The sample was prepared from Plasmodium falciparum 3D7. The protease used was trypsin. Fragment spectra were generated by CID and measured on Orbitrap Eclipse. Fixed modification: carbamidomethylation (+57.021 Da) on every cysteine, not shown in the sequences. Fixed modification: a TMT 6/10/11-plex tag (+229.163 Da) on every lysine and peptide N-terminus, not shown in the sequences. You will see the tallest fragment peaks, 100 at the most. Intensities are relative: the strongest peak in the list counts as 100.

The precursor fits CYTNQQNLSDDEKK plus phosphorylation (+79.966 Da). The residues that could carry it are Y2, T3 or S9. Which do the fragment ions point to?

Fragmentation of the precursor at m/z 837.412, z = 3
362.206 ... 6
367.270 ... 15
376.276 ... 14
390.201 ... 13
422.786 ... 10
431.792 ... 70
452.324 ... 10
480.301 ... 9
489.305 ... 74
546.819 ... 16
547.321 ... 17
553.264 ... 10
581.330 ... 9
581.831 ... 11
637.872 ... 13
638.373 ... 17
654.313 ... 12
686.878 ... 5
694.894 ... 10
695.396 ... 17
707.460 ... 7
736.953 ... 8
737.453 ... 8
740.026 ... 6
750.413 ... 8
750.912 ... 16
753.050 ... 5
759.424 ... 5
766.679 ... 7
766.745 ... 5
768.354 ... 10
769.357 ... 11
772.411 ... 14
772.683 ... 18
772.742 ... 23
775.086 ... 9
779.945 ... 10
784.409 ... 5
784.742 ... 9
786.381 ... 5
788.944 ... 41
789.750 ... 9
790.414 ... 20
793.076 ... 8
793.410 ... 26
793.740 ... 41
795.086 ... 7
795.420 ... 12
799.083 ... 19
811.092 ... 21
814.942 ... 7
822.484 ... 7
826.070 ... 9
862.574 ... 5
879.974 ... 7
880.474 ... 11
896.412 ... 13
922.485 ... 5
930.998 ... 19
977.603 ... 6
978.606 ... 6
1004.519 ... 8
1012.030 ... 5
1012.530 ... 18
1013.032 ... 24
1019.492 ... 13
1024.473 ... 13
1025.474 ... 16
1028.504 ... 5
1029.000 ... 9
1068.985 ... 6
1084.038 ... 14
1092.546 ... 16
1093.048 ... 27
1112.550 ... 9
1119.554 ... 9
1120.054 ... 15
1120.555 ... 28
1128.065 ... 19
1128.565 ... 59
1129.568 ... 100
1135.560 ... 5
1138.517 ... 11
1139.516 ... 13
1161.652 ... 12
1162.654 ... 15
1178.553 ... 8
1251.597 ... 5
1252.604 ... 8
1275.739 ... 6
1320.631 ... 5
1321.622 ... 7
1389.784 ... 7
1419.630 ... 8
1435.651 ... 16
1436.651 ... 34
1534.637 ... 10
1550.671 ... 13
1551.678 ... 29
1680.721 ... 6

Localized to S9: CYTNQQNLS(ph)DDEKK. For b3 at 654.313, b5 at 896.412 and b6 at 1024.473, S9 gives a match and placement on T3 gives none. Take b3 at 654.313, b5 at 896.412 and b6 at 1024.473: this evidence fits S9 and not Y2.

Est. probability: 99%
Identified fragments: y1 376.276, y2++ 367.270, y3 862.574, y3++ 431.792, y4 977.603, y4++ 489.305, y5++ 546.819, b1 390.201, b2 553.264, b3 654.313, b4 768.354, b5 896.412, b6 1024.473, b7 1138.517, b8 1251.597, y3-H2O++ 422.786, y4-H2O++ 480.301, y6-H3PO4 1161.652, y6-H3PO4++ 581.330, y7-H3PO4++ 637.872, y8-H3PO4++ 694.894, y11-H3PO4++ 879.974, y13-H3PO4++ 1012.030, b9-H3PO4 1320.631, b10-H3PO4 1435.651, b11-H3PO4 1550.671, a1 362.206, y5++ isotope 547.321, y6-H3PO4++ isotope 581.831, y7-H3PO4++ isotope 638.373, y8-H3PO4++ isotope 695.396, y11-H3PO4++ isotope 880.474, y4 isotope 978.606, b6 isotope 1025.474, b7 isotope 1139.516, y6-H3PO4 isotope 1162.654, b8 isotope 1252.604